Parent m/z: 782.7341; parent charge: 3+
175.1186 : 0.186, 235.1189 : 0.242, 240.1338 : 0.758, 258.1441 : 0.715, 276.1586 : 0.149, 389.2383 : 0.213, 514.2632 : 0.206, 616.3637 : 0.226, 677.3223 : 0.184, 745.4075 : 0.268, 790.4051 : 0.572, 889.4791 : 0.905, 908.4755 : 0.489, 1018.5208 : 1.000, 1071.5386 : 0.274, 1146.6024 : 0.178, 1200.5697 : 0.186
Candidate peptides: {"ERLDYLVEKEYYEGAVIEK": "99%"}
PTMs: none
Precursor error: +0.6 ppm
Explained intensity: 82%
Bonds covered: 12 of 18
Precursor neutral mass: 2345.180 Da
Stretches of unproven order: E1-D4, G14-V16, E18-K19
Interpreted peaks: 1018.5208 = b8, 889.4791 = b7, 258.1441 = y2-18, 790.4051 = b6, 908.4755 = y8, 1071.5386 = y9, 745.4075 = y7, 616.3637 = y6, 389.2383 = y3, 514.2632 = b4, 1200.5697 = y10, 677.3223 = b5, 1146.6024 = b9, 276.1586 = y2

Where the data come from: Taxon: Microbacterium sp. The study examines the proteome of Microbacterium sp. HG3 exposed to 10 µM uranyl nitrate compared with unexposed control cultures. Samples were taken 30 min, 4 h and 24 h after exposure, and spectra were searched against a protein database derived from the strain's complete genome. Experimental condition: strain: HG3. Digestion was done with trypsin. Spectrometer: Q Exactive HF.